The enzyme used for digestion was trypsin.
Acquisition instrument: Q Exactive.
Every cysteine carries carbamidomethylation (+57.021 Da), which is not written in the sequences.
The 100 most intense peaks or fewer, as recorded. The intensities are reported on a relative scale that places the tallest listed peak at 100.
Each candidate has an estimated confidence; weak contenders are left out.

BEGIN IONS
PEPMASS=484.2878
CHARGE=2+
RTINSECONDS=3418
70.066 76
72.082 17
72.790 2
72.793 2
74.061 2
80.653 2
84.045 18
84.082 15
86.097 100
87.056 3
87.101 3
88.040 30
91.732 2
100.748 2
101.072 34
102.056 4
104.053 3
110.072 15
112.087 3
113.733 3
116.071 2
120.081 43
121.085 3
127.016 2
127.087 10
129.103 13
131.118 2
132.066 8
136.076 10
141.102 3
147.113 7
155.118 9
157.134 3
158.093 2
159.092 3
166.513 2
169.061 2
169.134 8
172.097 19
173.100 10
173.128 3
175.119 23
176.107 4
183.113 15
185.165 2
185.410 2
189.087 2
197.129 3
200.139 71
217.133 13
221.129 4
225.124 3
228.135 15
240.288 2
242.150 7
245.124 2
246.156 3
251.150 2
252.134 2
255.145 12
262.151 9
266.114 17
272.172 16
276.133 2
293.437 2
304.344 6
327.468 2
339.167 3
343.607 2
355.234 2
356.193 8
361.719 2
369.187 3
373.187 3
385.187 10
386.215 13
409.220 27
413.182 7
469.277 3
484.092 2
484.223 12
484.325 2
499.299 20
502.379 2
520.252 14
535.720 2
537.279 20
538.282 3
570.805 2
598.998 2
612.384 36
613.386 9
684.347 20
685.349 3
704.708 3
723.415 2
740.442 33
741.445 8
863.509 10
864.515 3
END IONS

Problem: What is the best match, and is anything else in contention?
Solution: NLQLLNPR - 99%

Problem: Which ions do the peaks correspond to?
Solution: 70.066 -> imm. P | 84.045 -> imm. Q-NH3 | 86.097 -> imm. L/I | 87.056 -> a1 | 87.101 -> imm. L/I iso1 | 101.072 -> imm. Q | 112.087 -> imm. R-NH3 | 158.093 -> y1-NH3 | 175.119 -> y1 | 200.139 -> a2 | 228.135 -> b2 | 242.150 -> int LQ | 255.145 -> y2-NH3 | 272.172 -> y2 | 339.167 -> b3-NH3 | 355.234 -> int LQL | 356.193 -> b3 | 369.187 -> y3-NH3 | 386.215 -> y3 | 469.277 -> b4 | 499.299 -> y4 | 612.384 -> y5 | 613.386 -> y5 iso1 | 723.415 -> y6-NH3 | 740.442 -> y6 | 741.445 -> y6 iso1

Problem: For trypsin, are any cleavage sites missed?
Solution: Missed cleavages: none.